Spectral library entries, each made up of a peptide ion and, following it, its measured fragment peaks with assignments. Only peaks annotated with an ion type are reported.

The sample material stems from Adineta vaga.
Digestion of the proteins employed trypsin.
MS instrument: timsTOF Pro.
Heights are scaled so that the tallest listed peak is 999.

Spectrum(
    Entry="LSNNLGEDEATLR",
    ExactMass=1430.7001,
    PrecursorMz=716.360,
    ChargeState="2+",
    peakList=[(316.125, 41, "int(SNN)"), (342.180, 30, "int(NNL)"), (389.253, 46, "y3"), (401.213, 56, "a4"), (412.184, 80, "b4-NH3"), (429.211, 158, "b4"), (460.289, 56, "y4"), (514.301, 113, "a5"), (524.286, 35, "b5-H2O"), (525.269, 93, "b5-NH3"), (542.295, 189, "b5"), (571.321, 30, "y5-H2O"), (582.290, 35, "b6-NH3"), (589.332, 129, "y5"), (607.790, 40, "y11-NH3²⁺"), (608.289, 41, "y11-NH3²⁺ 13C"), (616.299, 45, "y11²⁺"), (651.309, 56, "y12-NH3²⁺"), (659.817, 45, "y12²⁺"), (704.360, 218, "y6"), (707.356, 41, "precursor-H2O²⁺"), (707.847, 149, "precursor-NH3²⁺"), (711.337, 30, "b7-NH3"), (815.389, 37, "y7-H2O"), (833.400, 187, "y7"), (872.408, 58, "y8-H2O"), (890.423, 999, "y8"), (1003.506, 203, "y9"), (1117.549, 96, "y10"), (1231.592, 38, "y11")]
)
Est. probability: 99%

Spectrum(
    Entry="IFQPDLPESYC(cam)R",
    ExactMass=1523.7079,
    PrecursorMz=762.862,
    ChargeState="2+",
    peakList=[(233.163, 44, "a2"), (261.159, 155, "b2"), (276.135, 79, "int(FQ)"), (389.219, 455, "b3"), (462.714, 42, "y7²⁺"), (568.757, 258, "y9²⁺"), (569.257, 313, "y9²⁺ 13C"), (583.279, 39, "b5-H2O"), (585.244, 172, "y4"), (601.300, 107, "b5"), (623.782, 419, "y10-H2O²⁺"), (632.788, 123, "y10²⁺"), (633.289, 136, "y10²⁺ 13C"), (686.387, 44, "a6"), (714.295, 54, "y5"), (714.386, 77, "b6"), (754.356, 80, "precursor-NH3²⁺"), (794.318, 62, "y6-NH3"), (811.339, 920, "y6"), (924.423, 299, "y7"), (1039.455, 70, "y8"), (1118.492, 54, "y9-H2O"), (1136.506, 999, "y9"), (1247.546, 41, "y10-NH3"), (1264.559, 89, "y10")]
)
Est. probability: 99%

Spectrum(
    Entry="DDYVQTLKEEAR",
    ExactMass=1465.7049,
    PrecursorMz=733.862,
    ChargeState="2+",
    peakList=[(366.130, 143, "a3"), (394.126, 462, "b3"), (478.767, 151, "y8-H2O²⁺"), (487.772, 189, "y8²⁺"), (493.194, 353, "b4"), (504.244, 241, "y4"), (537.303, 370, "y9²⁺"), (615.312, 110, "y5-NH3"), (618.837, 323, "y10²⁺"), (621.252, 106, "b5"), (632.337, 577, "y5"), (676.344, 199, "y11²⁺"), (704.293, 116, "b6-H2O"), (722.303, 99, "b6"), (724.854, 265, "precursor-H2O²⁺"), (725.354, 368, "precursor-NH3²⁺"), (745.419, 533, "y6"), (846.469, 886, "y7"), (956.514, 84, "y8-H2O"), (957.501, 285, "y8-NH3"), (974.525, 999, "y8"), (1073.599, 285, "y9")]
)
Est. probability: 99%

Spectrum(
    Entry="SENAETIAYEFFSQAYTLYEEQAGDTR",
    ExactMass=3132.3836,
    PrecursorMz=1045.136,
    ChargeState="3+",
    peakList=[(391.196, 323, "y3"), (402.163, 155, "b4"), (448.216, 730, "y4"), (519.254, 665, "y5"), (531.206, 282, "b5"), (615.226, 135, "b6-NH3"), (632.254, 464, "b6"), (641.802, 277, "y11²⁺"), (647.311, 548, "y6"), (723.333, 139, "y12²⁺"), (727.327, 953, "b7-H2O"), (745.335, 758, "b7"), (758.842, 128, "y13²⁺"), (776.355, 892, "y7"), (798.373, 155, "b8-H2O"), (816.373, 571, "b8"), (905.394, 777, "y8"), (939.929, 200, "y16²⁺"), (979.445, 127, "b9"), (1013.469, 154, "y17²⁺"), (1068.458, 999, "y9"), (1159.510, 346, "y19²⁺"), (1181.543, 284, "y10"), (1195.036, 260, "y20²⁺"), (1282.594, 146, "y11"), (1402.617, 139, "b12")]
)
Est. probability: 99%